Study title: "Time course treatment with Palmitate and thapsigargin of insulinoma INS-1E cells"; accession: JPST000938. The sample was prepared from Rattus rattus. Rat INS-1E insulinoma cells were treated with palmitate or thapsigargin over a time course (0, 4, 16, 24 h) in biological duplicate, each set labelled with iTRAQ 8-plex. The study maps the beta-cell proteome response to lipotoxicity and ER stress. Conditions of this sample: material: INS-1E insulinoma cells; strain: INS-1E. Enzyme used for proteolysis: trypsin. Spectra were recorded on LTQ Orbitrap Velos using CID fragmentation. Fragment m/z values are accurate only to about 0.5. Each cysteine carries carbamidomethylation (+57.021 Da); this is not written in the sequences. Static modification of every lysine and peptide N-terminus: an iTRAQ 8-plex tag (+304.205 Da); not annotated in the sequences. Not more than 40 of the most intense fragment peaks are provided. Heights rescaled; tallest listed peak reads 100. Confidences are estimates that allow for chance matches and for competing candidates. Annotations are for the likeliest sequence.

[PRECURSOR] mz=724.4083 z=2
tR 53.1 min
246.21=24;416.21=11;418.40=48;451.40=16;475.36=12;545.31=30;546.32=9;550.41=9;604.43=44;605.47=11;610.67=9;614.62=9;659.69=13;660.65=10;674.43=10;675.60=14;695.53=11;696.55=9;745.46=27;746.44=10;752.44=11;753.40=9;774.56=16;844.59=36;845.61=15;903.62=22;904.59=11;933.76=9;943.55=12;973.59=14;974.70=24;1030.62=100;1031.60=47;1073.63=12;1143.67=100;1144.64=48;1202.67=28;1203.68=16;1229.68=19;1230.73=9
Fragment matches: y2 +AR = 246.21; y5 +AVE = 545.31; y6 +E = 674.43; y7 +A = 745.46; y8 +V = 844.59; y9 +E = 973.59; y10 +G = 1030.62; b1 +L = 418.40; b2 +G = 475.36; b3 +E = 604.43; b5 +VA = 774.56; b6 +E = 903.62; b7 +A = 974.70; b8 +V = 1073.63; b9 +E = 1202.67; a4 = 675.60; y5 13C = 546.32; b3 13C = 605.47; y7 13C = 746.44; y8 13C = 845.61; b6 13C = 904.59; y10 13C = 1031.60; b9 13C = 1203.68
Possible sequences:
- LGEVAEAVEAR	0.99
Modified residues: only the fixed ones; Molecular formula: C55[13C]7H106N17[15N]O21; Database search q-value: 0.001; Order not fixed by the main ion series: A10-R11